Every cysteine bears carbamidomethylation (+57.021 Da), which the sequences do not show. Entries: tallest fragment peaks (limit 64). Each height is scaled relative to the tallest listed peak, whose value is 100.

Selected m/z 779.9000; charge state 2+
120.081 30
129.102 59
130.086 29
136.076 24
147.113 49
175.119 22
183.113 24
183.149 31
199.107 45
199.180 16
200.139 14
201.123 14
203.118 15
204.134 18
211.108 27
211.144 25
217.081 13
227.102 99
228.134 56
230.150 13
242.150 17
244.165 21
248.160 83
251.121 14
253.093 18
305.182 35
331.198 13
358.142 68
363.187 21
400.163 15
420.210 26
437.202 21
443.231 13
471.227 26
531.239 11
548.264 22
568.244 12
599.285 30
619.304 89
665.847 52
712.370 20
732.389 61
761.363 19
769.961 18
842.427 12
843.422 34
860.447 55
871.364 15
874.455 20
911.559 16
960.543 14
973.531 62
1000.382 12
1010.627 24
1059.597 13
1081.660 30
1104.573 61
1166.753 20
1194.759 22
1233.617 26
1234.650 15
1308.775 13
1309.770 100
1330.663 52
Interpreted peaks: 147.113 [y1] | 204.134 [y2] | 305.182 [y3] | 420.210 [y4] | 548.264 [y5] | 619.304 [y6] | 732.389 [y7] | 860.447 [y8] | 973.531 [y9] | 1104.573 [y10] | 1233.617 [y11] | 1330.663 [y12] | 228.134 [b2] | 129.102 [y1-H2O] | 130.086 [y1-NH3] | 531.239 [y5-NH3] | 843.422 [y8-NH3] | 211.108 [b2-NH3] | 437.202 [b4-NH3] | 568.244 [b5-NH3] | 200.139 [a2] | 199.107 [internal PE-CO] | 217.081 [internal DT] | 227.102 [internal PE] | 242.150 [internal LQ] | 358.142 [internal PEM] | 471.227 [internal PEML] | 599.285 [internal PEMLQ] | 712.370 [internal PEMLQI]
First choice: LNPEMLQIAQDTGK picked at isotope +1
Conf.: fairly high
Other possibilities: none close
Modifications: none | Monoisotopic mass: 1556.7868 Da | Bonds covered: 12 of 13 | Organism: Homo sapiens | Precursor neutral mass: 1557.785 Da (M+1 peak) | Order taken from the database: L1-N2

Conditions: Organism: Homo sapiens. Conditions of this sample: run type: fraction series; strain: HEK293; material: cells; dose: 250 µg peptide; fraction: 02. Proteolytic enzyme: trypsin. Dissociation method: HCD.